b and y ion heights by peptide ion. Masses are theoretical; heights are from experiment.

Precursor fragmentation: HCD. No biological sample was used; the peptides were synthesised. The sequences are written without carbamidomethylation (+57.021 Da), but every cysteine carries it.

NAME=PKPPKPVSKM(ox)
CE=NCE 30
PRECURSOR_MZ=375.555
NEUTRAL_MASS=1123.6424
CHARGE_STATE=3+
• 166.053 → 24.0 "y1"
• 226.155 → 53.0 "b2"
• 274.681 → 17.0 "b5++"
• 289.154 → 32.0 "y5++"
• 294.148 → 9.0 "y2"
• 323.208 → 58.0 "b3"
• 353.202 → 5.0 "y6++"
• 381.180 → 24.0 "y3"
• 401.728 → 14.0 "y7++"
• 416.258 → 2.0 "b8++"
• 420.261 → 2.0 "b4"
• 450.255 → 100.0 "y8++"
• 480.249 → 12.0 "y4"
• 514.302 → 8.0 "y9++"
• 548.355 → 2.0 "b5"
• 577.301 → 53.0 "y5"
• 705.396 → 4.0 "y6"
• 802.449 → 18.0 "y7"
//

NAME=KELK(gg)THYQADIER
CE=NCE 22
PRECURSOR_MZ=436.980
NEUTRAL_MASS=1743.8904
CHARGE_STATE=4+
• 175.119 → 14.0 "y1"
• 209.126 → 13.0 "y3++"
• 266.640 → 6.0 "y4++"
• 302.158 → 4.0 "y5++"
• 304.162 → 83.0 "y2"
• 307.187 → 3.0 "b4++"
• 381.537 → 10.0 "b8+++"
• 405.216 → 9.0 "b9+++"
• 417.246 → 93.0 "y3"
• 426.240 → 5.0 "b6++"
• 443.558 → 36.0 "b10+++"
• 447.719 → 3.0 "y7++"
• 496.592 → 3.0 "y11+++"
• 507.772 → 5.0 "b7++"
• 532.273 → 57.0 "y4"
• 566.773 → 6.0 "y9++"
• 571.801 → 47.0 "b8++"
• 603.310 → 13.0 "y5"
• 607.320 → 39.0 "b9++"
• 664.833 → 100.0 "b10++"
• 721.375 → 2.0 "b11++"
• 851.473 → 2.0 "b6"
//

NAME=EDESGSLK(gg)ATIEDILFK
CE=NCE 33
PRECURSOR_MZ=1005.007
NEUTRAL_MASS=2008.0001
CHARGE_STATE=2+
• 147.113 → 21.0 "y1"
• 245.077 → 21.0 "b2"
• 294.181 → 61.0 "y2"
• 374.119 → 10.0 "b3"
• 407.265 → 38.0 "y3"
• 461.151 → 6.0 "b4"
• 518.173 → 4.0 "b5"
• 520.349 → 22.0 "y4"
• 605.205 → 9.0 "b6"
• 635.376 → 18.0 "y5"
• 646.366 → 9.0 "y10++"
• 702.909 → 8.0 "y11++"
• 718.289 → 9.0 "b7"
• 745.336 → 4.0 "b13++"
• 746.424 → 3.0 "y12++"
• 764.419 → 27.0 "y6"
• 774.935 → 3.0 "y13++"
• 818.451 → 6.0 "y14++"
• 877.503 → 19.0 "y7"
• 882.973 → 5.0 "y15++"
• 940.486 → 3.0 "y16++"
• 960.427 → 14.0 "b8"
• 978.551 → 54.0 "y8"
• 1031.464 → 7.0 "b9"
• 1049.588 → 100.0 "y9"
• 1132.512 → 3.0 "b10"
• 1245.596 → 5.0 "b11"
• 1291.726 → 53.0 "y10"
• 1404.810 → 17.0 "y11"
• 1489.665 → 5.0 "b13"
• 1491.842 → 5.0 "y12"
• 1548.863 → 8.0 "y13"
• 1635.895 → 5.0 "y14"
//

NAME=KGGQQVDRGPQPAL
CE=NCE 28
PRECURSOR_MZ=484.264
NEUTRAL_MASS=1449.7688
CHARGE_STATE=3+
• 132.102 → 7.0 "y1"
• 299.669 → 1.0 "b6++"
• 300.192 → 13.0 "y3"
• 463.744 → 2.0 "b9++"
• 499.262 → 2.0 "b5"
• 512.270 → 3.0 "b10++"
• 576.299 → 100.0 "b11++"
• 624.826 → 1.0 "b12++"
• 660.344 → 23.0 "b13++"
//

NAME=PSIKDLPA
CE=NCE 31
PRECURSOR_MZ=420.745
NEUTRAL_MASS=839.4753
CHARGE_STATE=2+
• 185.092 → 16.0 "b2"
• 187.108 → 100.0 "y2"
• 271.153 → 1.0 "b5++"
• 298.176 → 6.0 "b3"
• 300.192 → 4.0 "y3"
• 327.695 → 3.0 "b6++"
• 376.221 → 4.0 "b7++"
• 426.271 → 5.0 "b4"
• 541.298 → 27.0 "b5"
• 543.314 → 6.0 "y5"
• 654.382 → 24.0 "b6"
• 656.398 → 6.0 "y6"
• 743.430 → 8.0 "y7"
//

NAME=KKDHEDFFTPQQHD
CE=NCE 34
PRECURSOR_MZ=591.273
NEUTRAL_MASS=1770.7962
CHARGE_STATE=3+
• 129.102 → 40.0 "b2++"
• 134.045 → 7.0 "y1"
• 257.197 → 4.0 "b2"
• 271.104 → 51.0 "y2"
• 312.640 → 51.0 "y5++"
• 319.666 → 3.0 "b5++"
• 363.164 → 7.0 "y6++"
• 372.224 → 3.0 "b3"
• 377.180 → 21.0 "b6++"
• 399.162 → 20.0 "y3"
• 450.714 → 30.0 "b7++"
• 509.283 → 5.0 "b4"
• 524.248 → 25.0 "b8++"
• 527.221 → 10.0 "y4"
• 574.772 → 15.0 "b9++"
• 623.299 → 2.0 "b10++"
• 624.274 → 100.0 "y5"
• 638.326 → 6.0 "b5"
• 687.328 → 2.0 "b11++"
• 725.321 → 26.0 "y6"
• 753.353 → 11.0 "b6"
• 872.390 → 7.0 "y7"
• 900.421 → 14.0 "b7"
• 1019.458 → 3.0 "y8"
• 1047.489 → 6.0 "b8"
• 1148.537 → 3.0 "b9"
//

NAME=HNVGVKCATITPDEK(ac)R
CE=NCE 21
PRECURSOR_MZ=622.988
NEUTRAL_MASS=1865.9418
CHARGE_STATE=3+
• 252.109 → 14.0 "b2"
• 343.677 → 24.0 "y5++"
• 345.224 → 4.0 "y2"
• 351.178 → 6.0 "b3"
• 394.201 → 13.0 "y6++"
• 398.200 → 4.0 "b7++"
• 408.199 → 3.0 "b4"
• 433.719 → 21.0 "b8++"
• 484.243 → 26.0 "b9++"
• 507.267 → 35.0 "b5"
• 540.785 → 49.0 "b10++"
• 589.294 → 4.0 "y4"
• 591.308 → 69.0 "b11++"
• 616.801 → 6.0 "y10++"
• 635.362 → 6.0 "b6"
• 686.347 → 100.0 "y5"
• 697.348 → 6.0 "b13++"
• 758.893 → 18.0 "y13++"
• 761.870 → 14.0 "b14++"
• 787.394 → 72.0 "y6"
• 808.427 → 34.0 "y14++"
• 865.449 → 51.0 "y15++"
• 866.430 → 15.0 "b8"
• 900.479 → 22.0 "y7"
• 1001.526 → 11.0 "y8"
• 1080.562 → 4.0 "b10"
//

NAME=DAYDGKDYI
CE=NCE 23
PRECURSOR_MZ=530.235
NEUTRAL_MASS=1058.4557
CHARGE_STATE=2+
• 132.102 → 30.0 "y1"
• 187.071 → 54.0 "b2"
• 295.165 → 5.0 "y2"
• 350.135 → 18.0 "b3"
• 437.203 → 78.0 "y7++"
• 464.688 → 2.0 "b8++"
• 465.162 → 7.0 "b4"
• 472.722 → 4.0 "y8++"
• 538.287 → 3.0 "y4"
• 595.309 → 41.0 "y5"
• 650.278 → 2.0 "b6"
• 710.336 → 98.0 "y6"
• 765.305 → 15.0 "b7"
• 873.399 → 100.0 "y7"
• 928.368 → 48.0 "b8"
//

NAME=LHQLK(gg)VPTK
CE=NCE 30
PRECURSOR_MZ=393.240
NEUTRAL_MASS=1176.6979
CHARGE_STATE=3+
• 147.113 → 26.0 "y1"
• 173.110 → 11.0 "y3++"
• 222.644 → 1.0 "y4++"
• 248.160 → 27.0 "y2"
• 251.150 → 46.0 "b2"
• 345.213 → 100.0 "y3"
• 367.719 → 5.0 "b5++"
• 379.209 → 35.0 "b3"
• 417.253 → 1.0 "b6++"
• 444.282 → 23.0 "y4"
• 492.293 → 17.0 "b4"
• 532.814 → 6.0 "y8++"
• 686.420 → 2.0 "y5"
• 734.431 → 6.0 "b5"
//